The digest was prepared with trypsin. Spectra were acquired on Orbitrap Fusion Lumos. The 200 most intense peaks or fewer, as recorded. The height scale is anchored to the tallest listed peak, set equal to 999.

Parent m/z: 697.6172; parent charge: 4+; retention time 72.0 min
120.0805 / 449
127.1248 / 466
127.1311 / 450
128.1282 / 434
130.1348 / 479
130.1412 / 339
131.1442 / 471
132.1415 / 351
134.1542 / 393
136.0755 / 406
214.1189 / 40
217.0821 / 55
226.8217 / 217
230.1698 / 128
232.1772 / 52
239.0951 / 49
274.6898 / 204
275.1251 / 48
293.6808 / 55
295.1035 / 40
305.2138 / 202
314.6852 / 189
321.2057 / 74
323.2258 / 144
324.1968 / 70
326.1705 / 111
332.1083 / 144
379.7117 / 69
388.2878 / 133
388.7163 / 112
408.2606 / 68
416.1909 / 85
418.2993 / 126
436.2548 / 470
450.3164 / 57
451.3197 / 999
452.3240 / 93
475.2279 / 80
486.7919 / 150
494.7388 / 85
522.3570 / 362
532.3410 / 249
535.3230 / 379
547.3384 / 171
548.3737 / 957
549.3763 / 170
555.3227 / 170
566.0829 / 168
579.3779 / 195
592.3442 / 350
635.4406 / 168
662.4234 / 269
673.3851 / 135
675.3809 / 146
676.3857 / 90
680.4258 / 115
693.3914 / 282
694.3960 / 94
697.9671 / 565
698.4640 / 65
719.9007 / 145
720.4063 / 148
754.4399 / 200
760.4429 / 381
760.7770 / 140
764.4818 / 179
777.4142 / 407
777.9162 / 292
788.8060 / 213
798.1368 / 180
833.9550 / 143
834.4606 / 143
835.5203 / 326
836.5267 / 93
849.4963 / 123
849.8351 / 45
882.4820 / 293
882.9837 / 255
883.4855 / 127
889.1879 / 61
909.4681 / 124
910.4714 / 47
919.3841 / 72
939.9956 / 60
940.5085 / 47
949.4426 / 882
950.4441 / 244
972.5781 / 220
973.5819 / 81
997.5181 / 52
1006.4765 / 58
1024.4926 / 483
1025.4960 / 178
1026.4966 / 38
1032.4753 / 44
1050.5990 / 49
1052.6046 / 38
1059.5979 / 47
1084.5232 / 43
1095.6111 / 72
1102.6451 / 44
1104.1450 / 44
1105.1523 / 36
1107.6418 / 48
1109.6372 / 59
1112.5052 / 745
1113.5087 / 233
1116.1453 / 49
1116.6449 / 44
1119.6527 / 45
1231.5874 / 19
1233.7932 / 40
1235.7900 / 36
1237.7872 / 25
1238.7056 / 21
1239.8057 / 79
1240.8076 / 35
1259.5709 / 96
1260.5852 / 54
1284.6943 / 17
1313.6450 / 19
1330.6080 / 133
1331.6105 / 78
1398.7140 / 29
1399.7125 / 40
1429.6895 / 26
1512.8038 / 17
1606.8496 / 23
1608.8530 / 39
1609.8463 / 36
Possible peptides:
#1 [TMTpro]-MVGTTDDPIDSLEHHAEIAK[TMTpro] (0.99)
Molecular formula: C108[13C]14H197N27[15N]4O40S | Calculated monoisotopic mass: 2786.4406 Da | Precursor mass error: -0.3 ppm | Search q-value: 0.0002
Fragment assignments:
y1	451.3197
y2	522.3570
y3	635.4406
y4	764.4818
y5	835.5203
y6	972.5781
y6++	486.7919
y7	1109.6372
y7++	555.3227
y10++	719.9007
y11++	777.4142
y12++	833.9550
y13++	882.4820
y14++	939.9956
y15++	997.5181
b1	436.2548
b2	535.3230
b3	592.3442
b4	693.3914
b6	909.4681
b7	1024.4926
b4-H2O	675.3809
b7-H2O	1006.4765
a1	408.2606
internal-DPI	326.1705
internal-TDD	332.1083
cleaved tag	305.2138
tag reporter	127.1248
tag reporter	127.1311
tag reporter	128.1282
tag reporter	130.1348
tag reporter	130.1412
tag reporter	131.1442
tag reporter	132.1415
tag reporter	134.1542
y1 isotope	452.3240
b4-H2O isotope	676.3857
b4 isotope	694.3960
y10++ isotope	720.4063
y11++ isotope	777.9162
y12++ isotope	834.4606
y5 isotope	836.5267
y13++ isotope	882.9837
y13++ 2nd isotope	883.4855
b6 isotope	910.4714
y6 isotope	973.5819
b7 isotope	1025.4960
b7 2nd isotope	1026.4966